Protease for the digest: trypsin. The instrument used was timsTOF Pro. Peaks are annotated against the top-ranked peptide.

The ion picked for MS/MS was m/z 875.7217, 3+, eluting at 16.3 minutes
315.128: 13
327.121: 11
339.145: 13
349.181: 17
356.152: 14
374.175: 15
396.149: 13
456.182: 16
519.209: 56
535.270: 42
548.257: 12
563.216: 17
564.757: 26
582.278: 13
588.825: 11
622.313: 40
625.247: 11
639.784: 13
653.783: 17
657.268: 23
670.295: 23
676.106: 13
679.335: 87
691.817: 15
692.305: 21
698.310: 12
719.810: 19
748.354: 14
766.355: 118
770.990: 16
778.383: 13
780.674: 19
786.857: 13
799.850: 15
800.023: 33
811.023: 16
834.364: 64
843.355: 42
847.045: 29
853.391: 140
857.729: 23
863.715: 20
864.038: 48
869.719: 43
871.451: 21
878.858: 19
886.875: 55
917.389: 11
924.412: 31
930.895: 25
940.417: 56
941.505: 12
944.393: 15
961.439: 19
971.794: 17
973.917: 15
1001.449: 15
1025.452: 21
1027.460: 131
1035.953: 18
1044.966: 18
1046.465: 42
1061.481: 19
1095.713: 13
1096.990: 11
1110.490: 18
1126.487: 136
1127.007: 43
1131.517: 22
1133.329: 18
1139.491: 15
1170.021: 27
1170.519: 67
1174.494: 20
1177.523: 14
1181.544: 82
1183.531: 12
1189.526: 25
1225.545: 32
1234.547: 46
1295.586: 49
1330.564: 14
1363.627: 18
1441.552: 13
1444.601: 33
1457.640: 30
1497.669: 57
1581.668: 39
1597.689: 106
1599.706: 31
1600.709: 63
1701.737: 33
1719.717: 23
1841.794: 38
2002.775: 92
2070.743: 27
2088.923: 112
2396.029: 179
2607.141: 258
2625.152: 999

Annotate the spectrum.
2625.152: precursor, 2396.029: y25, 853.391: y9, 1126.487: y23²⁺, 1027.460: y11, 766.355: y8, 2088.923: y22, 679.335: y7, 1181.544: b13, 1170.519: y24²⁺+i, 834.364: b18-H2O²⁺, 1600.709: y17, 1497.669: b16, 940.417: y10, 519.209: b6-H2O, 886.875: b19²⁺, 1295.586: b14, 869.719: precursor-H2O³⁺, 535.270: y5, 843.355: b18²⁺, 622.313: y6, 1581.668: b17-NH3, 1841.794: b20-H2O, 1444.601: y15, 1701.737: y18, 1225.545: y13-H2O, 924.412: b10, 1170.021: y24²⁺, 564.757: y12²⁺, 1189.526: y25-H2O²⁺, 657.268: y14-NH3²⁺, 1025.452: b11, 1035.953: y22-H2O²⁺, 1044.966: y22²⁺, 1110.490: y12-H2O, 349.181: y3, 691.817: b15²⁺, 799.850: b17²⁺, 1001.449: y21²⁺, 973.917: b21²⁺, 356.152: b5-H2O, 1330.564: y14, 748.354: y8-H2O, 639.784: b14-NH3²⁺, 582.278: b13-H2O²⁺

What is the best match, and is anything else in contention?
SAAGSYSGSRTGVNSDTSSSSGSVSSSR [confident]

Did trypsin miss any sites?
1, C-terminal to R10.